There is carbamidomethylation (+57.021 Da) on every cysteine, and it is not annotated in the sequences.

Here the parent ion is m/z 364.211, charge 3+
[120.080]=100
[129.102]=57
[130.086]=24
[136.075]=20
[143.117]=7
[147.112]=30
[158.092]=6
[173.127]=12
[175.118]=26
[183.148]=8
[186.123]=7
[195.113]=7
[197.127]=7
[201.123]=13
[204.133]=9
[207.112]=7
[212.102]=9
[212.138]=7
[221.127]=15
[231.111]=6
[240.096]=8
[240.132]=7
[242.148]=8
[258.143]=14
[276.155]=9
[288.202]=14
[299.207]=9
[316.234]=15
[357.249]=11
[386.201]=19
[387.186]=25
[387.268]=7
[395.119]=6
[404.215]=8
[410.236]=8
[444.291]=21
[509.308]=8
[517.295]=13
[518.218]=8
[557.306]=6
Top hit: KGIQFLQEK
Estimated confidence: 99%
Lower-ranked matches: none close
Mods: none
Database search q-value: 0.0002
Protein: Golgi-specific brefeldin A-resistance guanine nucleotide exchange factor 1 (Gbf1, Q6DFZ1)
Precursor neutral mass: 1089.611 Da
Stretches of unproven order: K1-G2, Q4-F5
Fragment annotation:
[120.080]=100 "Imm-F"
[129.102]=57 "y1-H2O"
[130.086]=24 "y1-NH3"
[136.075]=20 "unassigned"
[143.117]=7 "unassigned"
[147.112]=30 "y1"
[158.092]=6 "unassigned"
[173.127]=12 "unassigned"
[175.118]=26 "unassigned"
[183.148]=8 "unassigned"
[186.123]=7 "b2"
[195.113]=7 "unassigned"
[197.127]=7 "unassigned"
[201.123]=13 "unassigned"
[204.133]=9 "unassigned"
[207.112]=7 "unassigned"
[212.102]=9 "unassigned"
[212.138]=7 "unassigned"
[221.127]=15 "unassigned"
[231.111]=6 "unassigned"
[240.096]=8 "unassigned"
[240.132]=7 "unassigned"
[242.148]=8 "int(IQ)"
[258.143]=14 "y2-H2O"
[276.155]=9 "y2"
[288.202]=14 "unassigned"
[299.207]=9 "b3"
[316.234]=15 "unassigned"
[357.249]=11 "unassigned"
[386.201]=19 "y3-H2O"
[387.186]=25 "y3-NH3"
[387.268]=7 "unassigned"
[395.119]=6 "unassigned"
[404.215]=8 "y3"
[410.236]=8 "b4-NH3"
[444.291]=21 "unassigned"
[509.308]=8 "unassigned"
[517.295]=13 "y4"
[518.218]=8 "unassigned"
[557.306]=6 "b5-NH3"

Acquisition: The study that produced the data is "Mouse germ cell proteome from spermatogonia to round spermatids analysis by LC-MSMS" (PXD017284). The sample comes from Mus musculus. Recorded for this sample: material: male germ cells; fraction: fraction 4. For digestion, trypsin was used. Fragmentation by HCD; spectra measured on Q Exactive HF.